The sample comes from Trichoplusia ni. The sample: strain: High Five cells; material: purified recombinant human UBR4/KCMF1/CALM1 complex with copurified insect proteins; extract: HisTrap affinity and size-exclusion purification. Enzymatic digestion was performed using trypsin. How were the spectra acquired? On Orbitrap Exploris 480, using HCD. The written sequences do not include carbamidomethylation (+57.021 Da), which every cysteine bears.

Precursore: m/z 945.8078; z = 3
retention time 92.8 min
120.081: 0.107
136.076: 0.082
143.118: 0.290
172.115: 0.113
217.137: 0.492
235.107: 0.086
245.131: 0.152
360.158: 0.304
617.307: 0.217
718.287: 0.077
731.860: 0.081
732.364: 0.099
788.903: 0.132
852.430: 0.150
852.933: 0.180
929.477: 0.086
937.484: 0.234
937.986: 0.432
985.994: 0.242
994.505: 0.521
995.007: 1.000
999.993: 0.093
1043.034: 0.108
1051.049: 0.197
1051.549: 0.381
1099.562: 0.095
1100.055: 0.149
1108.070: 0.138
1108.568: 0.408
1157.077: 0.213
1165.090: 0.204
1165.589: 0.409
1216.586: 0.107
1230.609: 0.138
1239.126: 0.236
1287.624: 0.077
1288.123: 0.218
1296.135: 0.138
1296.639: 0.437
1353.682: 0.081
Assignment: MLDFNNINGLQLTQPATQGGYGGRRN
Certainty: high, 90%
PTMs: none
Elemental formula: C120H191N39O39S
Theoretical neutral mass: 2834.3882 Da
Share of listed intensity explained: 73%
Cleavages seen: 10 of 25
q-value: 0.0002
Protein's organism: Trichoplusia ni
Residues the ladder does not order: M1-L2, G9-L10, Q11-L12, T13-Q14, P15-N26
Peak assignments:
120.081: 0.107 (imm(F))
136.076: 0.082 (imm(Y))
143.118: 0.290 (unassigned)
172.115: 0.113 (unassigned)
217.137: 0.492 (a2)
235.107: 0.086 (unassigned)
245.131: 0.152 (b2)
360.158: 0.304 (b3)
617.307: 0.217 (y12 2+)
718.287: 0.077 (b6-NH3)
731.860: 0.081 (y14 2+)
732.364: 0.099 (y14 2+ isotope)
788.903: 0.132 (unassigned)
852.430: 0.150 (y16 2+)
852.933: 0.180 (y16 2+ isotope)
929.477: 0.086 (unassigned)
937.484: 0.234 (y18 2+)
937.986: 0.432 (y18 2+ isotope)
985.994: 0.242 (y19-NH3 2+)
994.505: 0.521 (y19 2+)
995.007: 1.000 (y19 2+ isotope)
999.993: 0.093 (unassigned)
1043.034: 0.108 (unassigned)
1051.049: 0.197 (y20 2+)
1051.549: 0.381 (y20 2+ isotope)
1099.562: 0.095 (y21-NH3 2+)
1100.055: 0.149 (y21-NH3 2+ isotope)
1108.070: 0.138 (y21 2+)
1108.568: 0.408 (unassigned)
1157.077: 0.213 (unassigned)
1165.090: 0.204 (y22 2+)
1165.589: 0.409 (y22 2+ isotope)
1216.586: 0.107 (y12-NH3)
1230.609: 0.138 (unassigned)
1239.126: 0.236 (unassigned)
1287.624: 0.077 (y24-NH3 2+)
1288.123: 0.218 (y24-NH3 2+ isotope)
1296.135: 0.138 (y24 2+)
1296.639: 0.437 (unassigned)
1353.682: 0.081 (unassigned)